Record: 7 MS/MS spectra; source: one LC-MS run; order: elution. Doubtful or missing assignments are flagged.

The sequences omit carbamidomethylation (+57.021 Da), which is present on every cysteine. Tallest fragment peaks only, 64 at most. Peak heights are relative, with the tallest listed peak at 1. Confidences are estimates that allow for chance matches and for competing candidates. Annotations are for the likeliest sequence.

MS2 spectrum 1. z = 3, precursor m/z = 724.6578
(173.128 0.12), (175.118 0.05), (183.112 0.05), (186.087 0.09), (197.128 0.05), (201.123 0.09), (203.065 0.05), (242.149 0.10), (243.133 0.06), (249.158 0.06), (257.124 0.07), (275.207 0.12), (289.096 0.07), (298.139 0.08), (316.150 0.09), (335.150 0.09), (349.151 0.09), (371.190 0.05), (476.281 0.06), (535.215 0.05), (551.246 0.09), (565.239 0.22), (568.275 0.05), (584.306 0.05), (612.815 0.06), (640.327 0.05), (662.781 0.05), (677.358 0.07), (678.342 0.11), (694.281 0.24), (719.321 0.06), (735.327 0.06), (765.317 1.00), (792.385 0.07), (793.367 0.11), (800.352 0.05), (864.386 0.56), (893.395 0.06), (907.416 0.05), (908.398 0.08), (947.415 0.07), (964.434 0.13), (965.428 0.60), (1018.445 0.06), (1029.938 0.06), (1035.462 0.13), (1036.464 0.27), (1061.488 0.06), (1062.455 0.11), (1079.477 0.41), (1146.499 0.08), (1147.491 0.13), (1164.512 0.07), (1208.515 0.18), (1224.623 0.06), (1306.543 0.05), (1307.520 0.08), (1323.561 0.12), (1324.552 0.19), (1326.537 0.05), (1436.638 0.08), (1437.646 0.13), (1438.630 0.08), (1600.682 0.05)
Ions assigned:
- a2, 173.128
- b2-H2O, 183.112
- b2, 201.123
- internal AGQ, 257.124
- y2, 275.207
- b3-H2O, 298.139
- b3, 316.150
- internal GQY, 349.151
- y4, 476.281
- y12(2+), 662.781
- y6, 678.342
- y13(2+), 719.321
- b7, 735.327
- y7, 793.367
- y16(2+), 893.395
- y8, 908.398
- y9-H2O, 947.415
- y9, 965.428
- y10-H2O, 1018.445
- y19(2+), 1029.938
- y10, 1036.464
- y11-H2O, 1146.499
- y11-NH3, 1147.491
- y11, 1164.512
- y12-H2O, 1306.543
- y12-NH3, 1307.520
- y12, 1324.552
- y13, 1437.646
- y14, 1600.682
Sequence: LSDAGQYLCQAGDDSN(+0.98)SNKK
How sure: moderate
Runners-up: LSDAGQYLCQ(+0.98)AGDDSNSNKK (very weak); LSDAGQYLCQAGDDSNSN(+0.98)KK (very weak)
The fragments leave the site open.
Source protein: Polymeric immunoglobulin receptor (PIGR, P01833); Species: Homo sapiens

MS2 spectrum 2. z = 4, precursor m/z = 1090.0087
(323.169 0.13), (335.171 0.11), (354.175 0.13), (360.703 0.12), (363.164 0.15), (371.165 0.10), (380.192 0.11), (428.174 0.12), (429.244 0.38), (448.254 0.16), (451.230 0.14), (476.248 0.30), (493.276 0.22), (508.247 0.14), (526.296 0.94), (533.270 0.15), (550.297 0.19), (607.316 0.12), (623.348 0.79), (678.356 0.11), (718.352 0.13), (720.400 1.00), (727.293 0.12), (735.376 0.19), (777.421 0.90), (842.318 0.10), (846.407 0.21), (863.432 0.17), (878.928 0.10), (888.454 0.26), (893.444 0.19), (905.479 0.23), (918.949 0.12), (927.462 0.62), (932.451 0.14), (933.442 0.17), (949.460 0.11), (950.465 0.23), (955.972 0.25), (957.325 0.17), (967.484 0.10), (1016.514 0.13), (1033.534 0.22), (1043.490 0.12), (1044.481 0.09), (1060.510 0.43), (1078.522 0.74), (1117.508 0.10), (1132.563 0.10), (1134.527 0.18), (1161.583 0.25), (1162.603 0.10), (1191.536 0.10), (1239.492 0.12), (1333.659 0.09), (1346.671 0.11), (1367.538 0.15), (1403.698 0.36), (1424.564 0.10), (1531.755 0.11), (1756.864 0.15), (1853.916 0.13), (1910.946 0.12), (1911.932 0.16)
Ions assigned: none made
Sequence: no peptide assigned

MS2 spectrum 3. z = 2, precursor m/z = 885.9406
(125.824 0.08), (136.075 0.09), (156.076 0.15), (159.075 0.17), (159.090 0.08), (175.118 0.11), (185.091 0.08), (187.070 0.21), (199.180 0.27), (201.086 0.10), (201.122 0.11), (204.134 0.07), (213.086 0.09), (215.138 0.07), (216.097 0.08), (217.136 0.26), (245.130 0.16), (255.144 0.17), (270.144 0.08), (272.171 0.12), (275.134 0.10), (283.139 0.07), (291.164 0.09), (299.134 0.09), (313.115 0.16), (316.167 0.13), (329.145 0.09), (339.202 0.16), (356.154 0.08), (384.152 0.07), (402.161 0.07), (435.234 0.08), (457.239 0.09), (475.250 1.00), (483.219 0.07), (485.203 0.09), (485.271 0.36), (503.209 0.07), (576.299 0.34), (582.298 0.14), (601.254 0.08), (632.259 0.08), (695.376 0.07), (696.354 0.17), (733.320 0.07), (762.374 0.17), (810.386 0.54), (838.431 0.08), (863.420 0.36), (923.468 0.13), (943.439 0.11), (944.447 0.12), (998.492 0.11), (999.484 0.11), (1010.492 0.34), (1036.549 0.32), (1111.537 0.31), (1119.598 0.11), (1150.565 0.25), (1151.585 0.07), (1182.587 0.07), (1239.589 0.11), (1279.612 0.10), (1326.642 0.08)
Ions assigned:
- y1, 156.076
- a2, 217.136
- b2, 245.130
- y2, 255.144
- b3, 316.167
- y6, 696.354
- y8, 838.431
- y14, 1326.642
Sequence: MIAETSSGGVAANDVIVH
How sure: moderate

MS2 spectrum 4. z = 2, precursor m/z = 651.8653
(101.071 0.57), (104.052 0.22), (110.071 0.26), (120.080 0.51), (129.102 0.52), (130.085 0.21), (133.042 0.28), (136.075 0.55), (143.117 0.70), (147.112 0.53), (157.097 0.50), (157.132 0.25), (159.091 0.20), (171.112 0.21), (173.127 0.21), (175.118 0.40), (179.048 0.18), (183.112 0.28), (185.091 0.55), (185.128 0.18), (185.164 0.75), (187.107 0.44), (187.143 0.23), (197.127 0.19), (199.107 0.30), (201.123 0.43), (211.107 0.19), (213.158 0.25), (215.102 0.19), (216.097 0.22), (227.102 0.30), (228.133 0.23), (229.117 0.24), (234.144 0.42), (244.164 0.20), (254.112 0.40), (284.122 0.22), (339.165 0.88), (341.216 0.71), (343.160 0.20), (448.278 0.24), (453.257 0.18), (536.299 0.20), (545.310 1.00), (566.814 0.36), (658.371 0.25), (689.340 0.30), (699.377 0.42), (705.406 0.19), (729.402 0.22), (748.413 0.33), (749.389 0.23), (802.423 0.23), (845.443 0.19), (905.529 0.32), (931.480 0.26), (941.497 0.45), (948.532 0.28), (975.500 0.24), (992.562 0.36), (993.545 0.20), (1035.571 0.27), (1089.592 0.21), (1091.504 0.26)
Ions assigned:
- y1-H2O, 129.102
- y1-NH3, 130.085
- a2, 143.117
- y1, 147.112
- b2, 171.112
- y2, 234.144
- y4, 448.278
- y10(2+), 566.814
- y6, 748.413
- y8, 948.532
- y9, 1035.571
Sequence: GLPSSIEK(+43.01)TISK
How sure: strong
Calculated mass: 1301.7191 Da; Backbone bonds with an ion: 7 of 11; Source protein: Immunoglobulin heavy constant gamma 4 (IGHG4, P01861); Species: Homo sapiens

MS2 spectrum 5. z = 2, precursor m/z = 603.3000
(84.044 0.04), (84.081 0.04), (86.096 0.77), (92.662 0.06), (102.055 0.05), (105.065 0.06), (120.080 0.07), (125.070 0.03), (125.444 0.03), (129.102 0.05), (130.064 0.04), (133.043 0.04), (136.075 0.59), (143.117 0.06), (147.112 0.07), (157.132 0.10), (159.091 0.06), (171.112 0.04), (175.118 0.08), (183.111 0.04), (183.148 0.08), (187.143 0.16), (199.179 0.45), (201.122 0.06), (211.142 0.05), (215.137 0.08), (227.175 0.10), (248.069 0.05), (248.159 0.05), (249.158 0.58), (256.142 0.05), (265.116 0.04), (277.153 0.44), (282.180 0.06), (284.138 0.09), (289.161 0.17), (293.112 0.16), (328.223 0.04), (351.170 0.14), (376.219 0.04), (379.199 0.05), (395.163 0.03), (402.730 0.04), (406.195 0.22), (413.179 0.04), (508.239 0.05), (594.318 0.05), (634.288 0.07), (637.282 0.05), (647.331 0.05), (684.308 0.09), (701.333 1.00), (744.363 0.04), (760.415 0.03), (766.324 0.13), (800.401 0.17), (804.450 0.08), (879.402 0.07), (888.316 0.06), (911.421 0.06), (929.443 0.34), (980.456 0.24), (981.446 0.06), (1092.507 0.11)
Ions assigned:
- Imm-E-H2O, 84.044
- Imm-L/I, 86.096
- Imm-E, 102.055
- Imm-Y, 136.075
- Imm-W, 159.091
- y1, 175.118
- a2, 249.158
- internal PW-CO, 256.142
- internal YE-CO, 265.116
- b2, 277.153
- internal PW, 284.138
- y2, 289.161
- internal YE, 293.112
- y5(2+), 351.170
- b3, 406.195
- internal PWE, 413.179
- y5-NH3, 684.308
- y5, 701.333
- y6, 800.401
- y7, 929.443
- y8, 1092.507
Sequence: IYEVPWENR
How sure: very strong
Calculated mass: 1204.5877 Da; Backbone bonds with an ion: 6 of 8; Source protein: Cystatin-SN (CST1, P01037); Species: Homo sapiens

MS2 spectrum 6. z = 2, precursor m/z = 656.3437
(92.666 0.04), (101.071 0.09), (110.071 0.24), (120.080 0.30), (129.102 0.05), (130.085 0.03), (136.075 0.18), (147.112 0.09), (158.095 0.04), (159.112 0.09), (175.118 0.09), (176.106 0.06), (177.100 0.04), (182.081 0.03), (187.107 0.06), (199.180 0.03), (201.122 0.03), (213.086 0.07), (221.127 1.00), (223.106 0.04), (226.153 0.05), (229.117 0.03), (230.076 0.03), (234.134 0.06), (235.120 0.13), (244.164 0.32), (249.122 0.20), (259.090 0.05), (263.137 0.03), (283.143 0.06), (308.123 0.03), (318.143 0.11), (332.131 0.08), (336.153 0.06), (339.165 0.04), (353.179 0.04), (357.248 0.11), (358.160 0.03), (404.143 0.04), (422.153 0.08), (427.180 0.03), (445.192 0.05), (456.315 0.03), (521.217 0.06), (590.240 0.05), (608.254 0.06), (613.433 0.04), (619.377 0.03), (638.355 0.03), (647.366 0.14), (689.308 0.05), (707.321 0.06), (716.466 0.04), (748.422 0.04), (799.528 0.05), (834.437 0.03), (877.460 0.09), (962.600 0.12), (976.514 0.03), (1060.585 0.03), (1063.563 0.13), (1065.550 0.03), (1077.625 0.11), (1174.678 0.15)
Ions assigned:
- Imm-F, 120.080
- y1-H2O, 129.102
- y1-NH3, 130.085
- Imm-Y, 136.075
- y1, 147.112
- internal SV-CO, 159.112
- internal SV, 187.107
- internal VE-CO, 201.122
- a2, 221.127
- y2-H2O, 226.153
- internal VE, 229.117
- y2, 244.164
- b2, 249.122
- internal EE, 259.090
- internal YV, 263.137
- b3-H2O, 318.143
- b3, 336.153
- y3, 357.248
- internal VEE, 358.160
- internal EEY-H2O, 404.143
- internal EEY, 422.153
- internal SVEE, 445.192
- y4, 456.315
- y5, 619.377
- y6, 748.422
- y7, 877.460
- y9, 1063.563
Sequence: TFSVEEYVLPK
How sure: very strong
Calculated mass: 1310.6758 Da; Backbone bonds with an ion: 9 of 10; Source protein: Alpha-2-macroglobulin-like protein 1 (A2ML1, A8K2U0); Species: Homo sapiens

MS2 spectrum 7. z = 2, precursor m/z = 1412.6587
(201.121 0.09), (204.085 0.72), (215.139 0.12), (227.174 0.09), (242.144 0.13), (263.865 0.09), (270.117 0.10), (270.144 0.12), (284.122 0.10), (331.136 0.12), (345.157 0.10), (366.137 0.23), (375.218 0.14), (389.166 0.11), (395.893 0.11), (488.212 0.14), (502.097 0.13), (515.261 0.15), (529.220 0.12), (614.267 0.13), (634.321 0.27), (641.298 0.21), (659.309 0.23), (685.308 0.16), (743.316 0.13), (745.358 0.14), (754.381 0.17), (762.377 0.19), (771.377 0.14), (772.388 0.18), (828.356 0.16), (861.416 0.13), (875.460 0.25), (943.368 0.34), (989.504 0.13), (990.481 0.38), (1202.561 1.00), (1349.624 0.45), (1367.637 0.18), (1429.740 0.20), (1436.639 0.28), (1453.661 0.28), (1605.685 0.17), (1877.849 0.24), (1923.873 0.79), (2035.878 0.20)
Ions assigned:
- internal SI, 201.121
- internal SGW, 331.136
- y3, 375.218
- internal PENF, 488.212
- b5, 515.261
- y5, 634.321
- b7-H2O, 641.298
- b7, 659.309
- y6-NH3, 745.358
- b8-H2O, 754.381
- y6, 762.377
- b8, 772.388
- y7, 875.460
- y8, 990.481
- y10, 1202.561
- y11, 1349.624
- y12, 1436.639
- b15-NH3, 1605.685
- y16, 1923.873
- y17-NH3, 2035.878
Sequence: LASGWGSIEPENFSFPDDLQCVDLK
How sure: strong
Calculated mass: 2823.3062 Da; Backbone bonds with an ion: 12 of 24; Source protein: Kallikrein-1 (KLK1, P06870); Species: Homo sapiens

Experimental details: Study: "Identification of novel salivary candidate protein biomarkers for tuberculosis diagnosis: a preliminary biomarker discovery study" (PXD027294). The sample is from Homo sapiens. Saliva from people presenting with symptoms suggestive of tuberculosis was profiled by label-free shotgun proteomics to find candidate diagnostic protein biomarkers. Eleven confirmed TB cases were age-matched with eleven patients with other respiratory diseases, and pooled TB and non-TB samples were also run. Sample details: material: saliva. The peptides result from digestion with trypsin. Fragmentation by HCD; spectra measured on Q Exactive.